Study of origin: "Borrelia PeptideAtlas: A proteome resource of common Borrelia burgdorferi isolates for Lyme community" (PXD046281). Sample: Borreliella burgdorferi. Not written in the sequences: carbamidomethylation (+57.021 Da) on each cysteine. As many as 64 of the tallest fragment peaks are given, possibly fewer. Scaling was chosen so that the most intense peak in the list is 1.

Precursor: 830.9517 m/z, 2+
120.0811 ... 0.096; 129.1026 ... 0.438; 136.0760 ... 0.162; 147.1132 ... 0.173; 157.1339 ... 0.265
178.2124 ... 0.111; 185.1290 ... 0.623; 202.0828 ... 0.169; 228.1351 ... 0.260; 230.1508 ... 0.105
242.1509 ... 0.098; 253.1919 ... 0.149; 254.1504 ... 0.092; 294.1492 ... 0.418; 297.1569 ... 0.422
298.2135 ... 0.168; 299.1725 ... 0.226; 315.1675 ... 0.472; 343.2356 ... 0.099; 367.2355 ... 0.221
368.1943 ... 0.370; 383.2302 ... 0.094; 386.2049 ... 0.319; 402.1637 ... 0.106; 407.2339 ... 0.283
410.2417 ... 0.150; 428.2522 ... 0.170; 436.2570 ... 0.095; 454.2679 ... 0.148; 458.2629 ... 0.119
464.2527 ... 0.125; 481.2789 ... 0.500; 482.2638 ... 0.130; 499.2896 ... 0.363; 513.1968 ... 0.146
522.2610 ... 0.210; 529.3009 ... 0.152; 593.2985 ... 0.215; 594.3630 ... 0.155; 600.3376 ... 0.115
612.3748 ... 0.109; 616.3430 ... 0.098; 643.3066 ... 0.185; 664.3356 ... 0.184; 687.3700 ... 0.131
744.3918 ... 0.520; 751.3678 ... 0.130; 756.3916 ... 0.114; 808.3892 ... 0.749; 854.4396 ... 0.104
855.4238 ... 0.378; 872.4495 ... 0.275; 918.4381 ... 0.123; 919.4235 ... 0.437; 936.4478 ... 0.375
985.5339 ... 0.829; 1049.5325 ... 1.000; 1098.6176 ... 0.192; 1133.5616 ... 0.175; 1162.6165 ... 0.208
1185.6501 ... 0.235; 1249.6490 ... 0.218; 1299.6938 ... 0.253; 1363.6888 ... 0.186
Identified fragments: 129.1026 = y1-18; 147.1132 = y1; 157.1339 = a2; 185.1290 = b2; 202.0828 = int. NS; 228.1351 = int. IN; 230.1508 = y2-64; 242.1509 = int. IQ; 294.1492 = y2; 297.1569 = int. INS-18; 298.2135 = b3; 299.1725 = int. AIN; 315.1675 = int. INS; 343.2356 = y3-64; 386.2049 = int. AINS; 407.2339 = y3; 428.2522 = int. INSI; 458.2629 = y4-64; 481.2789 = b5-18; 482.2638 = b5-17; 499.2896 = b5; 522.2610 = y4; 529.3009 = y5-64; 593.2985 = y5; 594.3630 = b6-18; 600.3376 = y6-64; 612.3748 = b6; 664.3356 = y6; 687.3700 = y7-64; 744.3918 = y8-64; 751.3678 = y7; 808.3892 = y8; 872.4495 = y9-64; 918.4381 = y9-18; 919.4235 = y9-17; 936.4478 = y9; 985.5339 = y10-64; 1049.5325 = y10; 1098.6176 = y11-64; 1162.6165 = y11; 1185.6501 = y12-64; 1249.6490 = y12; 1299.6938 = y13-64; 1363.6888 = y13
Sequence: IAINSIIQGSAADIM[+15.9949]K - 99%
Precursor mass error: +1.4 ppm; Matched intensity: 80%